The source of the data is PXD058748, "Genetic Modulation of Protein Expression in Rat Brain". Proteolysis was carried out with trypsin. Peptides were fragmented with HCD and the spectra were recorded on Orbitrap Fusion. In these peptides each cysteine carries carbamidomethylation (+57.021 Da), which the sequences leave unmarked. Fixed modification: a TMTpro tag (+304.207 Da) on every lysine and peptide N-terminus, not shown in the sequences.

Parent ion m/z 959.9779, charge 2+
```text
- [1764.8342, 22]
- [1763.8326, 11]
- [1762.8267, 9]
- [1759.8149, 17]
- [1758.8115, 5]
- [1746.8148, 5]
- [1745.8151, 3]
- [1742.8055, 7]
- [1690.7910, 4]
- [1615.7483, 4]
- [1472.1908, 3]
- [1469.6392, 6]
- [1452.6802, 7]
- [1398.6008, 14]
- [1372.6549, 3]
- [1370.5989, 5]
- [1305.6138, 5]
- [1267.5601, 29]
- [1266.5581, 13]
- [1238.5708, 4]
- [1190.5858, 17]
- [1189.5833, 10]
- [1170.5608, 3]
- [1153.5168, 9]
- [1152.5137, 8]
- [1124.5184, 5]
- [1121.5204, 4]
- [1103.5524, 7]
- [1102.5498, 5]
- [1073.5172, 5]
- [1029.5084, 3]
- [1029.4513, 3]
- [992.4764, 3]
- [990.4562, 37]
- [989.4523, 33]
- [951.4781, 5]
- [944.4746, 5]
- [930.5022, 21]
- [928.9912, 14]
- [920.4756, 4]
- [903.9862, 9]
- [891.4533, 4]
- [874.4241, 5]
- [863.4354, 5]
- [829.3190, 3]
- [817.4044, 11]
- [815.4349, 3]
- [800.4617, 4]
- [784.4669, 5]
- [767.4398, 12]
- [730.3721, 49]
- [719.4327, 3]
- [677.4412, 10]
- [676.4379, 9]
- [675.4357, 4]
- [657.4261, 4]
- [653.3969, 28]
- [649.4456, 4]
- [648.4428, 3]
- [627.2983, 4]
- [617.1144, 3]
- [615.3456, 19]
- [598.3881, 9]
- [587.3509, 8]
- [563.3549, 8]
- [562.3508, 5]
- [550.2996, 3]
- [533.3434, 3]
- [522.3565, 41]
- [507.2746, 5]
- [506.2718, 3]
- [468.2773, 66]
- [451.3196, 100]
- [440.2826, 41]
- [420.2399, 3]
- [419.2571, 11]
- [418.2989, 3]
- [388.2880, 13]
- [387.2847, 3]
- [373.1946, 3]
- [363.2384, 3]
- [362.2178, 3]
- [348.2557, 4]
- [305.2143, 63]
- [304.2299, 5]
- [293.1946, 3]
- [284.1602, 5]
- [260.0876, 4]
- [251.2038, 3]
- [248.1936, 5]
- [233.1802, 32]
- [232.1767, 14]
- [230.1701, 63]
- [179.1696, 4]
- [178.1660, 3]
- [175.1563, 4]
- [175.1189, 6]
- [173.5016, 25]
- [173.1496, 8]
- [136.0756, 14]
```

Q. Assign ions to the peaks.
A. 451.32 -> y1 +K, 522.36 -> y2 +A, 653.40 -> y3 +M, 767.44 -> y4 +N, 930.50 -> y5 +Y, 1102.55 -> y7 +GD, 1189.58 -> y8 +S, 468.28 -> b1 +Y, 615.35 -> b2 +F, 730.37 -> b3 +D, 817.40 -> b4 +S, 874.42 -> b5 +G, 989.45 -> b6 +D, 1152.51 -> b7 +Y, 1266.56 -> b8 +N, 440.28 -> a1, 587.35 -> a2, 1124.52 -> a7, 1238.57 -> a8, 260.09 -> int(DSG), 136.08 -> imm(Y), 305.21 -> intact tag, 990.46 -> b6 13C, 1103.55 -> y7 13C, 1153.52 -> b7 13C

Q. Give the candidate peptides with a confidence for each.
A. {"YFDSGDYNMAK": "99%"}